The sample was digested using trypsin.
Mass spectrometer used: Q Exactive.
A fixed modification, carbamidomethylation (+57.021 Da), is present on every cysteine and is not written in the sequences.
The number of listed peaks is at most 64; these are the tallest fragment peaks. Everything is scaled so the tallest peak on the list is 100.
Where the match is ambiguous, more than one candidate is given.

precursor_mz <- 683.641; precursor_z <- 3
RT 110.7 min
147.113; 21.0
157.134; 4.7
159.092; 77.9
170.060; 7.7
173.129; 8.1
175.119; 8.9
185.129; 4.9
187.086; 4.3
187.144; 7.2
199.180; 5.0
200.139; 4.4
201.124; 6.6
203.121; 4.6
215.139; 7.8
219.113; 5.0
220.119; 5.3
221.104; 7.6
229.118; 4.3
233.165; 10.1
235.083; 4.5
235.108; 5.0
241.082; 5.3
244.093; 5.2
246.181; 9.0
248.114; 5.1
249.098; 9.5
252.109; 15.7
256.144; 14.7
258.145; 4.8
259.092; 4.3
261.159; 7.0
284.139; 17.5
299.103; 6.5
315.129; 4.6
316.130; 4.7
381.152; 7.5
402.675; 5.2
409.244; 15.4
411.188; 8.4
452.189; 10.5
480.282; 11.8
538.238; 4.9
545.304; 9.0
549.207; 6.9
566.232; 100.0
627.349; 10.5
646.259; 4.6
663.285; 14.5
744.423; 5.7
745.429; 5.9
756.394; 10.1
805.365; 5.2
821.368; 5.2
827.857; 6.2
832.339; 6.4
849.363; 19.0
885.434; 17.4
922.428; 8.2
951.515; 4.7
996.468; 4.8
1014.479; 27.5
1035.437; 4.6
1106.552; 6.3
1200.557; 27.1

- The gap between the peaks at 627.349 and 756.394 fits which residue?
  The separation is 129.045, consistent with glutamate (E) at residue mass 129.043.

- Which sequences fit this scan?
  HNEANPWWEEEFAYVK
Assignment confidence: 0.99

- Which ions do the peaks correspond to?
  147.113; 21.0 [y(1)]
157.134; 4.7 [none]
159.092; 77.9 [imm. W]
170.060; 7.7 [none]
173.129; 8.1 [none]
175.119; 8.9 [none]
185.129; 4.9 [none]
187.086; 4.3 [none]
187.144; 7.2 [none]
199.180; 5.0 [none]
200.139; 4.4 [none]
201.124; 6.6 [none]
203.121; 4.6 [none]
215.139; 7.8 [none]
219.113; 5.0 [int. FA]
220.119; 5.3 [none]
221.104; 7.6 [none]
229.118; 4.3 [none]
233.165; 10.1 [none]
235.083; 4.5 [b(2)-NH3]
235.108; 5.0 [int. AY]
241.082; 5.3 [int. EE-H2O]
244.093; 5.2 [int. NE]
246.181; 9.0 [y(2)]
248.114; 5.1 [none]
249.098; 9.5 [none]
252.109; 15.7 [b(2)]
256.144; 14.7 [int. PW-CO]
258.145; 4.8 [none]
259.092; 4.3 [int. EE]
261.159; 7.0 [none]
284.139; 17.5 [int. PW]
299.103; 6.5 [none]
315.129; 4.6 [int. NEA]
316.130; 4.7 [int. WE]
381.152; 7.5 [b(3)]
402.675; 5.2 [none]
409.244; 15.4 [y(3)]
411.188; 8.4 [none]
452.189; 10.5 [b(4)]
480.282; 11.8 [y(4)]
538.238; 4.9 [a(5)]
545.304; 9.0 [none]
549.207; 6.9 [b(5)-NH3]
566.232; 100.0 [b(5)]
627.349; 10.5 [y(5)]
646.259; 4.6 [b(6)-NH3]
663.285; 14.5 [b(6)]
744.423; 5.7 [none]
745.429; 5.9 [none]
756.394; 10.1 [y(6)]
805.365; 5.2 [none]
821.368; 5.2 [a(7)]
827.857; 6.2 [none]
832.339; 6.4 [b(7)-NH3]
849.363; 19.0 [b(7)]
885.434; 17.4 [y(7)]
922.428; 8.2 [none]
951.515; 4.7 [none]
996.468; 4.8 [y(8)-H2O]
1014.479; 27.5 [y(8)]
1035.437; 4.6 [b(8)]
1106.552; 6.3 [none]
1200.557; 27.1 [y(9)]

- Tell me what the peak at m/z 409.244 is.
  The peak at m/z 409.244 is y(3): the last 3 residues (YVK), charge 1+.

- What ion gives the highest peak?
  The peak at m/z 566.232 is b(5): the first 5 residues (HNEAN), charge 1+.